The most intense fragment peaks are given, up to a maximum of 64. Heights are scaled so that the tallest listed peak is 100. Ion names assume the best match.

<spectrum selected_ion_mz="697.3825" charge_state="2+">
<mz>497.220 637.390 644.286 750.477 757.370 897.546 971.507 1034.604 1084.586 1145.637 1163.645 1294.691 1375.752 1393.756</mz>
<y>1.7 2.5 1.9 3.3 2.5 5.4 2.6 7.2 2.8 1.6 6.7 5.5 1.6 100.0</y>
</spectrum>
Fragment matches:
ion	m/z
y4	637.39
y5	750.48
y6	897.55
y7	1034.60
y8	1163.65
y9	1294.69
b4	497.22
b5	644.29
b6	757.37
b7	971.51
b8	1084.59
y8-H2O	1145.64
parent	1393.76
Interpretation: VMEHFIK[hydroxyisobutyryl]LYK
Estimated probability: 90%
Could also be: none found
Chemical formula: C67H104N14O16S
Calculated monoisotopic mass: 1392.7475 Da
Share of listed intensity explained: 99%
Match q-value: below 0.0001
From protein: Endoplasmic reticulum chaperone BiP (Hspa5, P20029)
Species: Mus musculus
Observed mass: 1392.750 Da
Order not fixed by the main ion series: Y9-K10

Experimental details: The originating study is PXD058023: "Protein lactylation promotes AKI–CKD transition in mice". Source organism: Mus musculus. Digestion of the proteins employed trypsin. Instrument | timsTOF Pro. Fragment peaks have been charge-reduced to 1+ wherever their charge could be determined.